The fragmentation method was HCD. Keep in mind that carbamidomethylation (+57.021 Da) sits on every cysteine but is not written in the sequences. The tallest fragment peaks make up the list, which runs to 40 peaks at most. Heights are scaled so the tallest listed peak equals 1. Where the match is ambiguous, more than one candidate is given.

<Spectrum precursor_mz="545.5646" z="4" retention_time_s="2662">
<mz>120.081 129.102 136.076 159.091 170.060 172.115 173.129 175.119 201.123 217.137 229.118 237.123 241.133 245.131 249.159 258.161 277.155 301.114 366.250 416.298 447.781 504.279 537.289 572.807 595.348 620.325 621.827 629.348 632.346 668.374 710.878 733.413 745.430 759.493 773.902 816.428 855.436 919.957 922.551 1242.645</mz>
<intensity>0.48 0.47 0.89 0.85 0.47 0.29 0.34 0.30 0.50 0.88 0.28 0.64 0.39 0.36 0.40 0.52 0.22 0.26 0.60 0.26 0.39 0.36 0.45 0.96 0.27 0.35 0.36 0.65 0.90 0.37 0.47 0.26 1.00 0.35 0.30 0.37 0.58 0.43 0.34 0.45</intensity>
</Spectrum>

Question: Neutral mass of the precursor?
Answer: With 1.00728 as the proton mass, (m/z − 1.00728) × 4 = 2178.229 Da.

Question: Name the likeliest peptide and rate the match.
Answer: RKLTFLYLANDVIQNSKR
Confidence: high

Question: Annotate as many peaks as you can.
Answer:
175.119,y1+
632.346,y5+
745.430,y6+
537.289,y9++
572.807,y10++
629.348,y11++
710.878,y12++
759.493,b6+
922.551,b7+
668.374,b11++
301.114,int AND
120.081,imm. F
136.076,imm. Y

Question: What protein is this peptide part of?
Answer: Regulation of nuclear pre-mRNA domain-containing protein 1B (RPRD1B, Q9NQG5), residues 55 to 72 (shared; other genes: 1).